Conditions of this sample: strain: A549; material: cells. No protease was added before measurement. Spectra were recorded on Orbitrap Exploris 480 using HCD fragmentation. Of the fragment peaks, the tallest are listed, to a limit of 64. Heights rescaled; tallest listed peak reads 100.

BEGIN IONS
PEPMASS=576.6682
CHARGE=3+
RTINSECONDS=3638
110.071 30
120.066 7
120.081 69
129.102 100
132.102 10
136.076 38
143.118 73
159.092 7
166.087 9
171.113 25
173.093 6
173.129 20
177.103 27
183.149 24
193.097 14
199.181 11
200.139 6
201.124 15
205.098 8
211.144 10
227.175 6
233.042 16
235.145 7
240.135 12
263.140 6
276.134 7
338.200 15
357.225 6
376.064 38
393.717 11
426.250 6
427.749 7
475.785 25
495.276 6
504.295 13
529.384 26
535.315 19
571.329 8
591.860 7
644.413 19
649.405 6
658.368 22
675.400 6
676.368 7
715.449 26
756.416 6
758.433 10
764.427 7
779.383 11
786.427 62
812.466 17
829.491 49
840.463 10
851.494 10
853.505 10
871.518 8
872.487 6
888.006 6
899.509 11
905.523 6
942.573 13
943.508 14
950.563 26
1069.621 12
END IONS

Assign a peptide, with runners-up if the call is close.
  SLRFPGQLNADLRKL 99%

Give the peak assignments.
120.081 [immonium F] | 132.102 [y1] | 173.129 [a2] | 200.139 [y3-NH3++] | 201.124 [b2] | 357.225 [b3] | 393.717 [b7++] | 504.295 [b4] | 529.384 [y4] | 644.413 [y5] | 658.368 [b6] | 715.449 [y6] | 758.433 [a7] | 786.427 [b7] | 812.466 [y7-NH3] | 829.491 [y7] | 871.518 [a8] | 899.509 [b8] | 942.573 [y8]

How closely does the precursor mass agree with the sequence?
From the calculated m/z, 576.6687, an error of -0.8 ppm follows.

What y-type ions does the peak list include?
y1, y4, y5, y6, y7 and y8.

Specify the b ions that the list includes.
b2, b3, b4, b6, b7 and b8.